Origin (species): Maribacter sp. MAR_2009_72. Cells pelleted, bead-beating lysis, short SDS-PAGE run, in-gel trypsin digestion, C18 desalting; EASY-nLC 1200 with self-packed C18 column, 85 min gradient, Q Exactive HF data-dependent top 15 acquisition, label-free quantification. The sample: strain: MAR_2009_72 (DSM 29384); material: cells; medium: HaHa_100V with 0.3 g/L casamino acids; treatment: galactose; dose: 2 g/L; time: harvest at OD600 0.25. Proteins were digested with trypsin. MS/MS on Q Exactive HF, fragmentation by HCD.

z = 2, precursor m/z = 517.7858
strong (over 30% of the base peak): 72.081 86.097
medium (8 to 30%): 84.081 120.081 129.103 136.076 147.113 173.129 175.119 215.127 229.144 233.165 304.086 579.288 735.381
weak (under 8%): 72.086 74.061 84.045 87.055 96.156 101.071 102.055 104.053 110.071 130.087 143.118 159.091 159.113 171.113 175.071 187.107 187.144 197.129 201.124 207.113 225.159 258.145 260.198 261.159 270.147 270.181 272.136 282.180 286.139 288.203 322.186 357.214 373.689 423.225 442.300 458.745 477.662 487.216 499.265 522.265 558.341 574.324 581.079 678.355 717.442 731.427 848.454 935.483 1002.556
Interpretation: VSIGVGAEFR
Conf.: confident
Also possible: nothing close
Formula: C46H75N13O14
Error: +1.4 ppm
Explained intensity: 61%
Backbone bonds with an ion: 8 of 9
Stretches of unproven order: A7-E8
Marked peaks: imm(V) (72.081), imm(E-H2O) (84.045), imm(L/I) (86.097), imm(E) (102.055), imm(F) (120.081), int. IG-CO (143.118), a(2) (159.113), int. IG (171.113), int. SI-CO (173.129), y(1) (175.119), b(2) (187.107), int. SI (201.124), int. SIG (258.145), int. IGV (270.181), b(3)-H2O (282.180), y(2) (322.186), b(4) (357.214), y(4) (522.265), y(5) (579.288), y(6) (678.355), y(7) (735.381), y(8) (848.454), y(9) (935.483)